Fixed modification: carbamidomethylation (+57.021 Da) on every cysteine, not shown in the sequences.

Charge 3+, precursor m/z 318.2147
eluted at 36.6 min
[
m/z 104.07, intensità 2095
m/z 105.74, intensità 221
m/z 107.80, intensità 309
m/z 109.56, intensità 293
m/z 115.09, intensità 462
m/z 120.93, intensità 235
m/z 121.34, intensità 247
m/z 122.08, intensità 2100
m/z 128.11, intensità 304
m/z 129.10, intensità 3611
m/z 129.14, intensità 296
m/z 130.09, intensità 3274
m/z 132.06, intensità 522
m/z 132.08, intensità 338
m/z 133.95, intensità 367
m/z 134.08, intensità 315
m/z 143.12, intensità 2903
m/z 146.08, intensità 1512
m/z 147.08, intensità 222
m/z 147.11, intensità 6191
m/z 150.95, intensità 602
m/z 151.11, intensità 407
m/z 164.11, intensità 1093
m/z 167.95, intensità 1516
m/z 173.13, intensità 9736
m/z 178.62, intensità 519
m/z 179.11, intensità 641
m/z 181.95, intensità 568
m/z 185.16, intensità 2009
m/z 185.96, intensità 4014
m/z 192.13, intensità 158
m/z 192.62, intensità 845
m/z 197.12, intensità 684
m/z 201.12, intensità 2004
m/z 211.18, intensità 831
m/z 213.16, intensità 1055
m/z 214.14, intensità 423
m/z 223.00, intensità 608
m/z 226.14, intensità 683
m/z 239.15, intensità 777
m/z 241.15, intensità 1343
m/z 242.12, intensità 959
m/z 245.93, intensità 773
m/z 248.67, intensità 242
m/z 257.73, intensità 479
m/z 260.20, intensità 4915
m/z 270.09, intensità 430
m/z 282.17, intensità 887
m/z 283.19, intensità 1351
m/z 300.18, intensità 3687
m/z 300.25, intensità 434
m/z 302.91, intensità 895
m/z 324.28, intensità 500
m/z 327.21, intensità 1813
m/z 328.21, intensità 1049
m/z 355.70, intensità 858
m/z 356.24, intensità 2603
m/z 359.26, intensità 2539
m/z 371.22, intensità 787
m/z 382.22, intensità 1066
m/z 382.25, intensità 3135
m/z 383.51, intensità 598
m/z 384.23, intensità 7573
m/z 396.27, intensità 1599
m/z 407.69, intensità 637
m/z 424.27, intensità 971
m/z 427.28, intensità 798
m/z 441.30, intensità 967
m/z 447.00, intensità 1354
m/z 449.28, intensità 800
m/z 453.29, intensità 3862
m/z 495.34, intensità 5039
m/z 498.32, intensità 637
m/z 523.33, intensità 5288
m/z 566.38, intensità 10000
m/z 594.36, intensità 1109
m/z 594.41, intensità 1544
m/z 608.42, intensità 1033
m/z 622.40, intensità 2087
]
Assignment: AVRGPIVLK
Probability correct: 0.99
Modified residues: none | Elemental formula: C44H81N13O10 | Monoisotopic mass: 951.6229 Da | Precursor error: -0.7 ppm | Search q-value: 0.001 | Neutral mass: 951.622 Da
Fragment matches: 147.11 y1, 260.20 y2, 359.26 y3, 441.30 y8^2, 327.21 b3, 164.11 b3^2, 384.23 b4, 192.62 b4^2, 241.15 b5^2, 594.36 b6, 129.10 y1-H2O, 130.09 y1-NH3, 143.12 a2, 356.24 a4, 566.38 a6, 424.27 internal RGPI

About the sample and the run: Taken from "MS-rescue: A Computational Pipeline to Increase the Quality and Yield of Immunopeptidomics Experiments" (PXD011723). In terms of species, the sample is from Homo sapiens. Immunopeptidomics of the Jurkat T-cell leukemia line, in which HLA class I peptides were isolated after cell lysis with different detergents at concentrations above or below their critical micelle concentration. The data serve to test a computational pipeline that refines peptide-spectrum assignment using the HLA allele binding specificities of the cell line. Keep in mind that nobody digested this sample with a protease before measuring it. Instrument of acquisition: Orbitrap Fusion Lumos.